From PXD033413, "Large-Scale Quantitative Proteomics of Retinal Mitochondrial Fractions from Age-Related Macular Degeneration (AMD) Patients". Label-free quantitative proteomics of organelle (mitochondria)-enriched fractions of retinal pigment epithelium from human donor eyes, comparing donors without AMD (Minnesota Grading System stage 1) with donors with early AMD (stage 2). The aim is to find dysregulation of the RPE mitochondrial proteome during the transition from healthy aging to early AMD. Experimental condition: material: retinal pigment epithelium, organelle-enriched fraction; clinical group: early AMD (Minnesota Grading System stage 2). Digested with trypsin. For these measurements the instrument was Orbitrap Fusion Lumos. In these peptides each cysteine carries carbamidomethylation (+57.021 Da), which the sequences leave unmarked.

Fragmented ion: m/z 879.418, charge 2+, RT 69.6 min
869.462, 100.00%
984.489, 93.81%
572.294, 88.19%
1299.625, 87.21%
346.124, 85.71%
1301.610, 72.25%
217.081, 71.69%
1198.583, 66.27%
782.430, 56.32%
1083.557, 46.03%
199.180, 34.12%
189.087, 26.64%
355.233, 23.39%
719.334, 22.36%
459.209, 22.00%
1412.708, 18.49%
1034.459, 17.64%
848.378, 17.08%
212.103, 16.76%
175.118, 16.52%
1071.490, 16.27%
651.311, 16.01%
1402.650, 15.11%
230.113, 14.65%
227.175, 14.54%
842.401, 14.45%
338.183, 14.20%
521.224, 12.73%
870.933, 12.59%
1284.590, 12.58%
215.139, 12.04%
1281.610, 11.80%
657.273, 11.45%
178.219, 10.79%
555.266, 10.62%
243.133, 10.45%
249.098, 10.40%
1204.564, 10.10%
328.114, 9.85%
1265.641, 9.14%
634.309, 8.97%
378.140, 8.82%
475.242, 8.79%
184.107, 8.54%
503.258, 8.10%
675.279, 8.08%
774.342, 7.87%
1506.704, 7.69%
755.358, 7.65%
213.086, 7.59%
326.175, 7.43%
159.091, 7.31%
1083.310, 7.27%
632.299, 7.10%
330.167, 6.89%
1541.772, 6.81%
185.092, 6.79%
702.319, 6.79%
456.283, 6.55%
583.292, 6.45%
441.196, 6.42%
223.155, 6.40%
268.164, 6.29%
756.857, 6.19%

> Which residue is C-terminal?
Arginine (R)

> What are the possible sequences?
SEELTDVDSPLPHYR (99%)

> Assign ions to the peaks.
175.118 y1
185.092 int SP
189.087 a2
215.139 int LT
217.081 b2
243.133 int EL
328.114 b3-H2O
330.167 int LTD
338.183 y2
346.124 b3
441.196 b4-H2O
459.209 b4
475.242 y3
555.266 y4-NH3
572.294 y4
657.273 b6-H2O
675.279 b6
774.342 b7
782.430 y6
869.462 y7
984.489 y8
1083.557 y9
1198.583 y10
1281.610 y11-H2O
1299.625 y11
1402.650 b13-H2O
1412.708 y12
1541.772 y13